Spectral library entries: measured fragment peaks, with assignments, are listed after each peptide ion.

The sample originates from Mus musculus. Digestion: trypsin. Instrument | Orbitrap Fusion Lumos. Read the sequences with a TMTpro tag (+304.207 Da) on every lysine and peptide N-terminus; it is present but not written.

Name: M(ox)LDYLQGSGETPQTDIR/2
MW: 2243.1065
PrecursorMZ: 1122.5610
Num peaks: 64
175.118 186 y1
226.118 35 int. PQ
230.170 89
233.180 57
271.176 42 y2-NH3
276.216 40
288.203 999 y2
305.214 81 tag ion
327.165 23 int. TPQ
360.256 46
388.251 155
403.229 46 y3
442.193 63 int. PQTD
447.325 32
452.249 94 b1
473.339 26
501.335 62 b2-CH4SO
555.277 27 int. PQTDI
565.335 29 b2
616.362 373 b3-CH4SO
669.357 25
680.360 138 b3
712.361 68 y6-NH3
729.388 230 y6
751.431 45
779.424 155 b4-CH4SO
786.407 27
813.413 27 y7-NH3
830.434 149 y7
843.421 54 b4
864.508 50
892.509 102 b5-CH4SO
956.508 48 b5
992.570 26
1016.499 75 y9
1020.567 81 b6-CH4SO
1077.589 23 b7-CH4SO
1084.567 29 b6
1090.562 93 precursor-CH4SO++
1103.529 40 y10
1160.552 156 y11
1164.618 25 b8-CH4SO
1271.590 66 y12-NH3
1288.610 72 y12
1342.625 31
1350.687 40 b10-CH4SO
1401.691 66 y13
1424.741 24
1451.732 39 b11-CH4SO
1564.759 151 y14
1565.761 451
1679.782 33 y15
1680.784 101
1733.785 25
1792.862 26 y16
1793.870 87
1876.903 37
1893.911 48
1951.938 46
2111.035 131
2137.089 51
2163.106 76
2181.114 948
2230.077 31
ID confidence: 0.99

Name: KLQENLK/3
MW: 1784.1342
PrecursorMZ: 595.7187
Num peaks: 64
110.071 70
175.118 75
178.308 22
230.170 145
232.176 41
274.187 123
305.213 101 tag ion
323.225 34
324.116 31
355.264 26
369.261 66 b1++
376.288 20
385.726 29
388.287 46
392.245 58
404.282 44
413.731 21
414.278 20
425.804 20 b2++
442.271 37
451.319 160 y1
505.331 30
554.354 31 b4++
563.792 21
564.403 49 y2
577.377 26
586.846 34
653.922 23
655.279 20
656.407 29
659.415 20
675.396 47
678.444 54 y3
737.514 24 b1
740.969 39
776.987 31
799.463 60
803.992 29
812.923 22
917.526 71 y5-H2O
935.548 37 y5
961.537 28
978.654 40 b3
999.560 21
1029.565 84
1030.567 198
1033.579 144
1048.629 50 y6
1107.700 21 b4
1178.716 22
1190.703 999
1221.741 77 b5
1334.825 38 b6
1391.822 20
1445.835 29
1455.863 19
1456.887 20
1458.879 22
1462.866 110
1474.899 137
1555.974 53
1607.985 69
1623.999 155
1768.119 58
ID confidence: 0.99

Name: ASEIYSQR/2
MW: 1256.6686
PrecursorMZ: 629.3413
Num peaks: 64
136.075 92 imm Y
158.092 34 y1-NH3
175.119 248 y1
216.097 42
230.170 146
232.176 25
233.180 53
268.140 18
286.150 54 y2-NH3
303.177 44 y2
305.214 105 tag ion
330.165 20 int. SEI
338.145 24
348.256 37 a1
356.155 53
373.182 70 y3-NH3
376.250 94 b1
390.208 34 y3
390.303 56
418.297 115
451.318 87
463.282 35 b2
504.345 49
536.245 37 y4-NH3
553.271 44 y4
564.330 36 a3
579.376 40
592.324 260 b3
611.398 80
615.377 25
662.413 34
666.354 179 y5
677.414 41 a4
705.407 286 b4
743.433 27
776.455 76
795.393 20 y6
840.460 63
868.469 145 b5
882.426 104 y7
889.541 26
937.488 35 b6-H2O
953.463 36
955.501 65 b6
964.582 50
1010.483 20
1020.600 25
1025.498 48
1028.507 74
1032.608 81
1033.605 197
1036.617 159
1063.672 60
1079.511 106
1096.533 610
1100.545 444
1108.693 65
1122.707 47
1124.529 23
1176.722 51
1193.745 999
1227.663 22
1239.661 62
1242.720 35
ID confidence: 0.99

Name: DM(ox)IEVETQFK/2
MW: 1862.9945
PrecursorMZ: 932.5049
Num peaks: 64
110.071 79
154.653 59
158.092 117
172.445 55
175.119 155
178.308 125
226.118 71
230.170 461
232.177 113
267.181 64
305.214 376 tag ion
323.224 144
388.289 103
392.247 114 a1
400.470 68
404.281 180
418.298 280
420.242 458 b1
438.273 79
449.267 101
451.319 611 y1
511.993 80
517.367 169
518.323 81
548.372 403
562.353 184
588.367 103
598.389 273 y2
616.361 84 b3-CH4SO
637.818 77
647.442 79
717.414 87
726.446 147 y3
745.406 259 b4-CH4SO
751.262 83
752.282 501
804.443 121
809.405 156 b4
827.493 219 y4
844.476 220 b5-CH4SO
867.311 81
872.975 105
903.519 75
924.505 81
956.535 118 y5
973.516 113 b6-CH4SO
992.515 79
1018.532 100
1056.605 175
1184.627 84
1202.621 114 b8-CH4SO
1299.715 105
1318.591 154
1381.775 124
1446.769 134
1522.295 87
1639.871 197
1643.882 253
1703.909 85
1704.837 176
1707.874 129
1709.838 148
1711.812 88
1801.006 999
ID confidence: 0.99

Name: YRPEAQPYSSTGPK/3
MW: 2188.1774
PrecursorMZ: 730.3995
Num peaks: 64
138.055 115
175.119 87
178.300 58
230.170 240
233.128 65
233.180 147
305.214 302 tag ion
321.210 51
323.224 111
373.219 77
390.304 120
418.299 160
451.320 305 y1
461.258 53 b5++
468.280 68 b1
489.336 108
511.292 59
522.357 103
548.374 230 y2
593.393 75
605.395 290 y3
607.352 72 b2-NH3
618.378 55
624.375 72 b2
645.443 80
658.446 50
666.393 293
697.928 110
706.443 137 y4
712.439 133
733.375 60 b10-H2O++
777.472 55
783.899 64 b11-H2O++
793.473 93 y5
880.502 98 y6
977.558 69
980.510 61
997.020 55
1009.526 91
1014.525 64
1021.573 88 a6
1032.545 124 b6-NH3
1042.560 67
1049.570 343 b6
1140.621 86 y8
1146.623 120 b7
1234.713 282
1281.697 131 a8
1298.715 91
1303.648 50
1309.683 116 b8
1369.740 50
1395.852 999
1396.722 53 b9
1455.744 54
1556.821 80
1584.779 52 b11
1613.801 51
1641.824 95 b12
1867.929 67
1870.933 51
1872.963 55
1876.928 77
2029.048 286
ID confidence: 0.99